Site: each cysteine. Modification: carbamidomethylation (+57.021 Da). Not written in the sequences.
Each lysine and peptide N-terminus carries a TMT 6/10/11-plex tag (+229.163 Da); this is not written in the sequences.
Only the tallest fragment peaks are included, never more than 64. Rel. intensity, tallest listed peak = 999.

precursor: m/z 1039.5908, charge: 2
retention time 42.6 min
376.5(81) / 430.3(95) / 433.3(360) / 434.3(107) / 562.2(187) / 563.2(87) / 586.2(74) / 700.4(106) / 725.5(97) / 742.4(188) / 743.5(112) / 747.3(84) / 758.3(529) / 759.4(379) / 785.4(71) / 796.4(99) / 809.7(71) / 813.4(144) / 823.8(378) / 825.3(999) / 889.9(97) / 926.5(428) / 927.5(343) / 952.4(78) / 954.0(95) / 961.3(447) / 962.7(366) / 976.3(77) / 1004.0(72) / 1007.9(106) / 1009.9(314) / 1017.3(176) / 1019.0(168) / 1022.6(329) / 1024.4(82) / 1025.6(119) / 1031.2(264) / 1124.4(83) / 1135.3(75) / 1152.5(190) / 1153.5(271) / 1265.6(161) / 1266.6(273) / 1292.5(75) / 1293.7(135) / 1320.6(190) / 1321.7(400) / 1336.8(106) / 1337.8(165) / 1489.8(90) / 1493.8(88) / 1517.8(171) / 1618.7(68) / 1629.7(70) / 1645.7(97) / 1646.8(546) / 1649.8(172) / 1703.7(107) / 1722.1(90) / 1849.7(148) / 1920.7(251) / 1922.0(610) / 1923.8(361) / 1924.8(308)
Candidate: AEGVRAPNQPAPVEGK
Confidence: secure, 99%
Modified residues: only the fixed ones | Formula: C85[13C]8H154N24[15N]2O27 | Share of listed intensity explained: 37% | Cleavages seen: 11 of 15 | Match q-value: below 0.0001 | Protein match: Reticulon-1 (Rtn1, Q8K0T0) | Protein positions: 233-248 | Residues whose order the peaks leave open: G3-V4, P7-N8, P10-A11, P12-V13
Peak identities: 376.5 -> y1, 433.3 -> y2, 562.2 -> y3, 758.3 -> y5, 926.5 -> y7, 1265.6 -> y10, 1336.8 -> y11, 747.3 -> y12^2, 825.3 -> y14^2, 889.9 -> y15^2, 430.3 -> b2, 586.2 -> b4, 742.4 -> b5, 813.4 -> b6, 1024.4 -> b8, 1152.5 -> b9, 1320.6 -> b11, 1645.7 -> b14, 725.5 -> b5-NH3, 1135.3 -> b9-NH3, 785.4 -> a6, 1292.5 -> a11, 796.4 -> b6-NH3 or y13^2, 434.3 -> y2 13C, 563.2 -> y3 13C, 743.5 -> b5 13C

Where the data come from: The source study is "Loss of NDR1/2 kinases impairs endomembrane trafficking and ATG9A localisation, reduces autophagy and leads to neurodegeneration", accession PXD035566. Taxonomy: Mus musculus. Sample conditions: strain: C57BL/6J background; material: hippocampus; time: postnatal day 20; extract: total proteome (phospho-enrichment flow-through), high-pH reversed-phase fraction; tmt mix: 5 control and 5 Ndr1/2 double knockout hippocampi; fraction: high-pH fraction 4. Proteolytic enzyme: trypsin. Fragment spectra were generated by CID and measured on Orbitrap Eclipse. Fragment masses are of low resolution, good to about 0.5 m/z.